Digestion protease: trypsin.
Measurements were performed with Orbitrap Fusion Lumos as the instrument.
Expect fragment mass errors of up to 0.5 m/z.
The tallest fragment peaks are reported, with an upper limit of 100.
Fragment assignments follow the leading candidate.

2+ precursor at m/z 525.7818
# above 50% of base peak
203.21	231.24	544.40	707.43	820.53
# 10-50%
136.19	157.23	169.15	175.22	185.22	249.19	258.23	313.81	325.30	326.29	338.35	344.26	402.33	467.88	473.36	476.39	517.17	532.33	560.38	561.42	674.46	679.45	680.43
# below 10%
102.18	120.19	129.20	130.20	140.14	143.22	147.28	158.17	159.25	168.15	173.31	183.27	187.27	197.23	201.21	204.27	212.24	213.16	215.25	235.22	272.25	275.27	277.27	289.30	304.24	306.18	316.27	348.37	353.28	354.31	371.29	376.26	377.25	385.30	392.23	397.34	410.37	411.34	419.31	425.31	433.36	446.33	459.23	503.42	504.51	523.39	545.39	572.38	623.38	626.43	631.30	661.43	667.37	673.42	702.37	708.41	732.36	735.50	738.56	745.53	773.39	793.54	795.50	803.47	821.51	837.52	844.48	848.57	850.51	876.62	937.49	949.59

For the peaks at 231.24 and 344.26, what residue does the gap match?
The two peaks differ by 113.02; this matches leucine or isoleucine (L/I), residue mass 113.08.

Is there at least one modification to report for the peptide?
No, none.

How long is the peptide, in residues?
9 residues long.

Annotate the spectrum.
y1 (175.22), y2 (289.30), y3 (402.33), y4 (473.36), y5 (544.40), y6 (707.43), y7 (820.53), y8 (949.59), b2 (231.24), b3 (344.26), b8 (876.62), y1-H2O (157.23), y2-NH3 (272.25), y3-NH3 (385.30), y7-NH3 (803.47), b5-H2O (560.38), b6-H2O (631.30), a2 (203.21), a3 (316.27), a8 (848.57), Y immonium (136.19), y5 13C (545.39), y6 13C (708.41), y7 13C (821.51)

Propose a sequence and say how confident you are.
TELYAALNR (99%)

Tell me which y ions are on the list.
y1, y2, y3, y4, y5, y6, y7 and y8.